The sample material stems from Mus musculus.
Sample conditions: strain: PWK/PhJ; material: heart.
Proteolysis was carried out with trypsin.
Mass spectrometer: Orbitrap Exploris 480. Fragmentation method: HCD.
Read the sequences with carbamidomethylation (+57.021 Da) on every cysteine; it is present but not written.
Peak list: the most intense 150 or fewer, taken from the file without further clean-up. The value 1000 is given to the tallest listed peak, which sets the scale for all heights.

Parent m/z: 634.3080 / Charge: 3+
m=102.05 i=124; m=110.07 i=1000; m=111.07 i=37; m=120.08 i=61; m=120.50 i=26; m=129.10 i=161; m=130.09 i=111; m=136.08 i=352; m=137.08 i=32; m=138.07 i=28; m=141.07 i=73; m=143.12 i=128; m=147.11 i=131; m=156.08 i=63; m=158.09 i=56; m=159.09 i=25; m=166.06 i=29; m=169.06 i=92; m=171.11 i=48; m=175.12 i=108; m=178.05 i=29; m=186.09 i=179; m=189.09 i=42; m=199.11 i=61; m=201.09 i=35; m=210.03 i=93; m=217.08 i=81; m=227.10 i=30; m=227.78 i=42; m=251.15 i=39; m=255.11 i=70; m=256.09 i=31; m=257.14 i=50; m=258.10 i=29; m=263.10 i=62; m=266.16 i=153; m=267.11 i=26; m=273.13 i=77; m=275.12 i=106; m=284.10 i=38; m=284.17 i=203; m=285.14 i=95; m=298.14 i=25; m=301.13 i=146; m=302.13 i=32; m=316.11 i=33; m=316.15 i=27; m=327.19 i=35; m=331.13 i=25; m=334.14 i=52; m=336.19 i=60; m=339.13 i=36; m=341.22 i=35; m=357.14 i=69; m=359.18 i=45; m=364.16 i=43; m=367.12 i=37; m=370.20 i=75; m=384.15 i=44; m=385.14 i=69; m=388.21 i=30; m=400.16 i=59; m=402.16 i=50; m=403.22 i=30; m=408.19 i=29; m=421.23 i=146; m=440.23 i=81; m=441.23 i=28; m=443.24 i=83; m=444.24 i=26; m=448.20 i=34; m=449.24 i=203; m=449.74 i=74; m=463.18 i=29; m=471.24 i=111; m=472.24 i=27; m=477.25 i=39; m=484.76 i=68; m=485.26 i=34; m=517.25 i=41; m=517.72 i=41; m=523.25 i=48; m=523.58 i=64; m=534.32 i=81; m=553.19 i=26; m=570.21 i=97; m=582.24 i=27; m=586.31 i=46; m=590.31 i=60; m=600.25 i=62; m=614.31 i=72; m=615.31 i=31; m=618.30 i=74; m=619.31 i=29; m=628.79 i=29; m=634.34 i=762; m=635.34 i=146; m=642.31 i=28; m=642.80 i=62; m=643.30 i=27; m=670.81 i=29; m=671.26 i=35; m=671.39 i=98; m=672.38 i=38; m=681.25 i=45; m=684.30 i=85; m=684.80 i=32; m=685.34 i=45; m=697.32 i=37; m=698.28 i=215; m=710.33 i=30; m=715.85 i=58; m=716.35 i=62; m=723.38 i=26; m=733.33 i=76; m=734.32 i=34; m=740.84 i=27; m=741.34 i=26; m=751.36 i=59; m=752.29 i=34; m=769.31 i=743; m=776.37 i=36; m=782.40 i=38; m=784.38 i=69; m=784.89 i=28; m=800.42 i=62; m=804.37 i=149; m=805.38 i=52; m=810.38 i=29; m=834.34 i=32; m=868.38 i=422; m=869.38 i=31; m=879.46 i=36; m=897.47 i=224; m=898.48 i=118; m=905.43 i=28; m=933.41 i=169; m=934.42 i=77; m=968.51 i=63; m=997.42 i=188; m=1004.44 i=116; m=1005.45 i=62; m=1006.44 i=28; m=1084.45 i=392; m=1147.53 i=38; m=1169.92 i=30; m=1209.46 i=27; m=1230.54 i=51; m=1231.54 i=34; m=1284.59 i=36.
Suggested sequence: GLYHFDAEAPEHLHHK
Probability correct: 99%
PTMs: none
Elemental formula: C87H121N25O24
Error: +0.3 ppm
Bonds covered: 14 of 15
Protein: Nebulette (Nebl, Q0II04)
Organism: Mus musculus
Observed mass: 1899.902 Da
Fragment matches:
- 147.11: y1
- 284.17: y2
- 421.23: y3
- 534.32: y4
- 336.19: y5(2+)
- 800.42: y6
- 897.47: y7
- 449.24: y7(2+)
- 968.51: y8
- 484.76: y8(2+)
- 642.31: y11(2+)
- 715.85: y12(2+)
- 784.38: y13(2+)
- 523.25: y13(3+)
- 171.11: b2
- 471.24: b4
- 618.30: b5
- 733.33: b6
- 804.37: b7
- 933.41: b8
- 1004.44: b9
- 1230.54: b11
- 684.30: b12(2+)
- 740.84: b13(2+)
- 129.10: y1-H2O
- 130.09: y1-NH3
- 266.16: y2-H2O
- 403.22: y3-H2O
- 782.40: y6-H2O
- 879.46: y7-H2O
- 440.23: y7-H2O(2+)
- 143.12: a2
- 443.24: a4
- 776.37: a7
- 298.14: EAP internal
- 316.11: DAE internal
- 334.14: FDA internal
- 364.16: PEH internal
- 388.21: HLH internal
- 400.16: HFD internal
- 448.20: YHF internal
- 463.18: FDAE internal
- 477.25: PEHL internal
- 517.25: EHLH internal
- 614.31: PEHLH internal
- 751.36: PEHLHH internal
- 102.05: imm. E
- 110.07: imm. H
- 120.08: imm. F
- 136.08: imm. Y
- 111.07: imm. H iso1
- 137.08: imm. Y iso1
- 444.24: a4 iso1
- 449.74: y7(2+) iso1
- 472.24: b4 iso1
- 485.26: y8(2+) iso1
- 523.58: y13(3+) iso1
- 615.31: PEHLH internal iso1
- 619.31: b5 iso1
- 684.80: b12(2+) iso1
- 716.35: y12(2+) iso1
- 741.34: b13(2+) iso1
- 898.48: y7 iso1
- 934.42: b8 iso1
- 1005.45: b9 iso1
- 1231.54: b11 iso1